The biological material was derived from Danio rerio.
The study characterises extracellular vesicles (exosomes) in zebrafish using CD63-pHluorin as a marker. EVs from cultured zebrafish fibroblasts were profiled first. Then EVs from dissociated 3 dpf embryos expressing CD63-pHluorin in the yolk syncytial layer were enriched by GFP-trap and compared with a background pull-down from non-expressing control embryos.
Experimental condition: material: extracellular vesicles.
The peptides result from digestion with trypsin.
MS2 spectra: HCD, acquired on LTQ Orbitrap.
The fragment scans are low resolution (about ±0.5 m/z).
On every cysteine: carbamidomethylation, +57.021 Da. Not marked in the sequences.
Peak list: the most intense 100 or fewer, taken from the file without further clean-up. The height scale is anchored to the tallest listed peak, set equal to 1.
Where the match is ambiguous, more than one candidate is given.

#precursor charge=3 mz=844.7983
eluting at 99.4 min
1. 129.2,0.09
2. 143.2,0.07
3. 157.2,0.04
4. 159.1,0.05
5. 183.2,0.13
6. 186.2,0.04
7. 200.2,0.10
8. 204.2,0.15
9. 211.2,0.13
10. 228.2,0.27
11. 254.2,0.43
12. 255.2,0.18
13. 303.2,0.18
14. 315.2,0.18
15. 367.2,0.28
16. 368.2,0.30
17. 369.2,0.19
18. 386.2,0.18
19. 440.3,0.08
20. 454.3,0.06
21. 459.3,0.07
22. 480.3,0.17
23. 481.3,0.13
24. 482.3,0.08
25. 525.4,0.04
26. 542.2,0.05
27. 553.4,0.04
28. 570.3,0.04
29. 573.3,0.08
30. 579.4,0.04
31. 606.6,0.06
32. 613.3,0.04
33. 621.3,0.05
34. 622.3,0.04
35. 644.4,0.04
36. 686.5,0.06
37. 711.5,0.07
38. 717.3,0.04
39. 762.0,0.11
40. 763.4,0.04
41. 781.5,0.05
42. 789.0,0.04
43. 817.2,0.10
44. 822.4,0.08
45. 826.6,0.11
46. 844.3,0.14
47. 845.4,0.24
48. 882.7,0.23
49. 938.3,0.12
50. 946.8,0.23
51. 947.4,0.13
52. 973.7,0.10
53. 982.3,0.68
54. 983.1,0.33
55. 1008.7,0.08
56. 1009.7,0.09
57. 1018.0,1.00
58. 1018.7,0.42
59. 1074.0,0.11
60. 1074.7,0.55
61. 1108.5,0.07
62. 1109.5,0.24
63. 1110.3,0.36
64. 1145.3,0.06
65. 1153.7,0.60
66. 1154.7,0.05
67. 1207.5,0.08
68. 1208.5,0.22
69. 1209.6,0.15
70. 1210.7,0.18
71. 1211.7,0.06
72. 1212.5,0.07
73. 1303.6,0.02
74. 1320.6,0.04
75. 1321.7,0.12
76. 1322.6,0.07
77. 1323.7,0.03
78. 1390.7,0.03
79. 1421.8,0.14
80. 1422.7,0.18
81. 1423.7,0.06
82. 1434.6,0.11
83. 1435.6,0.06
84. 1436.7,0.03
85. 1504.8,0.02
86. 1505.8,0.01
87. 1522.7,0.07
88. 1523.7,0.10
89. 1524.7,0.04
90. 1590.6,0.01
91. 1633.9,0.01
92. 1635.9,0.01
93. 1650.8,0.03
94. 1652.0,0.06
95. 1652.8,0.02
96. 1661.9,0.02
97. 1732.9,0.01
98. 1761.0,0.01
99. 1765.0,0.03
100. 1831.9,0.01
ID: LNSALAAQLQTPIKFEYANGVVGK (prob. 0.99)
Molecular formula: C115H186N30O34; Theoretical neutral mass: 2531.3748 Da; Precursor mass error: -0.7 ppm; Bond coverage: 16 of 23; From protein: Vitellogenin 2 (vtg2, Q1MTC4); Protein's organism: Danio rerio; Stretches of unproven order: L1-N2, P12-I13, K14-Y17, G20-V21, G23-K24
Annotated peaks: [(129.2, "y1-18"), (186.2, "y2-18"), (200.2, "a2"), (204.2, "y2"), (211.2, "b2-17"), (228.2, "b2"), (303.2, "y3"), (315.2, "b3"), (368.2, "b4-18"), (386.2, "b4"), (459.3, "y5"), (553.4, "b6-17"), (570.3, "b6"), (573.3, "y6"), (606.6, "y11^2"), (613.3, "a7"), (644.4, "y7"), (711.5, "y13^2"), (762.0, "y14^2"), (817.2, "y15-18^2"), (882.7, "y16^2"), (946.8, "y17^2"), (982.3, "y18^2"), (1008.7, "y19-18^2"), (1018.0, "y19^2"), (1074.0, "y20^2"), (1109.5, "y21^2"), (1321.7, "b13"), (1322.6, "b13 M+1"), (1421.8, "y13"), (1504.8, "y14-18"), (1505.8, "y14-18 M+1"), (1650.8, "y15")]